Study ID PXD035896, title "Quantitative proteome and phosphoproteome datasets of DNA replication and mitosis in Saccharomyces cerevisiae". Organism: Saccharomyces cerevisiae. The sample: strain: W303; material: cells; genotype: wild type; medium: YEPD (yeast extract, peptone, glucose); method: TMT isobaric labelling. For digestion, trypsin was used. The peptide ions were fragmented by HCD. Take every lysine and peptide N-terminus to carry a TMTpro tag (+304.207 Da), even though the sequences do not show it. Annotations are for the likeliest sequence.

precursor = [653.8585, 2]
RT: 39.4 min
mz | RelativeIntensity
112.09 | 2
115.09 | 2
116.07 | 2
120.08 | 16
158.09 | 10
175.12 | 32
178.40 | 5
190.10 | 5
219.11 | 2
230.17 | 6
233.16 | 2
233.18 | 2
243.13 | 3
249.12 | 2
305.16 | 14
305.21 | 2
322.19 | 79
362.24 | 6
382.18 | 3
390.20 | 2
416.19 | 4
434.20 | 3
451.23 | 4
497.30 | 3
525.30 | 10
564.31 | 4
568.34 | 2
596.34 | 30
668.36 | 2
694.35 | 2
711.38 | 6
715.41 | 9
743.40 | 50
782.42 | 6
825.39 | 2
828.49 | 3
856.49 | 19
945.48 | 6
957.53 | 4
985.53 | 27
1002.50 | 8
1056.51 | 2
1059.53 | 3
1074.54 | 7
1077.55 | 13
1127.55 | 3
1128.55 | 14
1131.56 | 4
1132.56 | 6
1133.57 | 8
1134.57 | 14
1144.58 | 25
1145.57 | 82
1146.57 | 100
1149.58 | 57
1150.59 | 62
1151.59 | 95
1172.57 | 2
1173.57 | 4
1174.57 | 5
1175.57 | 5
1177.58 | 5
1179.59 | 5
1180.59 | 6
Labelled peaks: imm(R-NH3) (112.09), imm(F) (120.08), y1-NH3 (158.09), y1 (175.12), y2-NH3 (305.16), whole tag (305.21), y2 (322.19), b1 (362.24), internal YAF (382.18), internal FIE (390.20), y3-NH3 (434.20), y3 (451.23), a2 (497.30), b2 (525.30), y4 (564.31), a3 (568.34), b3 (596.34), y5-NH3 (694.35), y5 (711.38), a4 (715.41), b4 (743.40), y6 (782.42), a5 (828.49), b5 (856.49), y7 (945.48), a6 (957.53), b6 (985.53)
Potential peptides:
#1 GYAFIEFR (confidence 99%)
Modifications: only the fixed ones; Chemical formula: C57[13C]7H92N12[15N]2O15; Error: -1.4 ppm; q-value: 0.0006; Organism: Saccharomyces cerevisiae; Precursor neutral mass: 1305.702 Da; Stretches of unproven order: none